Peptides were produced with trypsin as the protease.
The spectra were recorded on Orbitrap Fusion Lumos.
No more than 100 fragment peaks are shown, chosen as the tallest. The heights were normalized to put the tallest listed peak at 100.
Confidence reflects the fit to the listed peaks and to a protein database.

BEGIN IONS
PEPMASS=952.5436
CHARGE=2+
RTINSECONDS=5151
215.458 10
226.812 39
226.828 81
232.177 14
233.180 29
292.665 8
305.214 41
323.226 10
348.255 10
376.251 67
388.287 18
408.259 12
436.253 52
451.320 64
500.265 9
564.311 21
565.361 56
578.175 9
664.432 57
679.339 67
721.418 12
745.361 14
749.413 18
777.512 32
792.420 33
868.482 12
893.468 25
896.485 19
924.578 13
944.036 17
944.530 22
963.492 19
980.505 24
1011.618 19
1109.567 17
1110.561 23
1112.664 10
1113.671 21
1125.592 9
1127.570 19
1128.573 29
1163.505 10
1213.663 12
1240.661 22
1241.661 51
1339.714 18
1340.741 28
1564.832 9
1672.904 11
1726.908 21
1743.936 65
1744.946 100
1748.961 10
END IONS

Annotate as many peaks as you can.
305.214 = intact tag, 408.259 = a1, 436.253 = b1, 451.320 = y1, 564.311 = b2, 565.361 = y2, 664.432 = y3, 679.339 = b3, 777.512 = y4, 792.420 = b4, 893.468 = b5, 924.578 = y5, 944.036 = p-NH3 2+, 944.530 = p-NH3 2+ iso1, 963.492 = b6-NH3, 980.505 = b6, 1011.618 = y6, 1109.567 = b7-H2O, 1110.561 = b7-NH3, 1112.664 = y7, 1127.570 = b7, 1240.661 = b8, 1339.714 = b9

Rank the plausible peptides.
(tmtpro)-MQDLTSFIVNK(tmtpro)
Match confidence: high

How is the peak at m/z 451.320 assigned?
The signal at m/z 451.320 corresponds to y1, namely the last residue (K), charge 1+.

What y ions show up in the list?
y1, y2, y3, y4, y5, y6 and y7.

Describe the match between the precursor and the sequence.
The calculated value is m/z 952.5440, and the resulting error is -0.4 ppm.

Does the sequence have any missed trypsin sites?
Missed sites: 0.